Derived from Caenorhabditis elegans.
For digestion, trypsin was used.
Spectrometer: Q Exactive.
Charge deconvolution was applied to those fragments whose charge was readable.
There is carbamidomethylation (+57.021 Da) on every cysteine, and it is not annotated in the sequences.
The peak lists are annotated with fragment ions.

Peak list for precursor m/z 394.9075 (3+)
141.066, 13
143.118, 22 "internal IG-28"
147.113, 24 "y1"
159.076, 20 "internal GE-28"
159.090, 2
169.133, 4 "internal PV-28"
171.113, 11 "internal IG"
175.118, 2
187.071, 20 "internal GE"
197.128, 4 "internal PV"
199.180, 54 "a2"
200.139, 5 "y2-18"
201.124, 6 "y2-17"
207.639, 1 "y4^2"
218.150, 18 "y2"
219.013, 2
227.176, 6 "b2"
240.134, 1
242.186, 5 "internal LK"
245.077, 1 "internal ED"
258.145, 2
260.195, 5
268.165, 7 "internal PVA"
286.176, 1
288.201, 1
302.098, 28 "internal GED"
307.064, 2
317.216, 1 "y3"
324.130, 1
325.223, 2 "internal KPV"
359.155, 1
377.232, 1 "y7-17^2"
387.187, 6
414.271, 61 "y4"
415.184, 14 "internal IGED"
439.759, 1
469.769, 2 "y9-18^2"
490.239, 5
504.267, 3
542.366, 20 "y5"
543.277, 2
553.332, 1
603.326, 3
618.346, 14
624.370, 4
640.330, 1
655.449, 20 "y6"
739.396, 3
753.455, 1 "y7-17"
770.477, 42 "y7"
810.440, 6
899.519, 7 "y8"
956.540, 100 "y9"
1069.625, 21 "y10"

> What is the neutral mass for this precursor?
1181.701 Da, where the mass equals 3 times (m/z − 1.00728).

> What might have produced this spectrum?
{"IIGEDLKPVAK": 0.99}

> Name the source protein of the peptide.
Putative rRNA methyltransferase (CELE_H06I04.3, Q9N5N9), residues 615 to 625.

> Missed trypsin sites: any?
No site was missed.

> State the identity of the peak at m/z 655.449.
At m/z 655.449 the ion is y6, which denotes the last 6 residues (LKPVAK), charge 1+.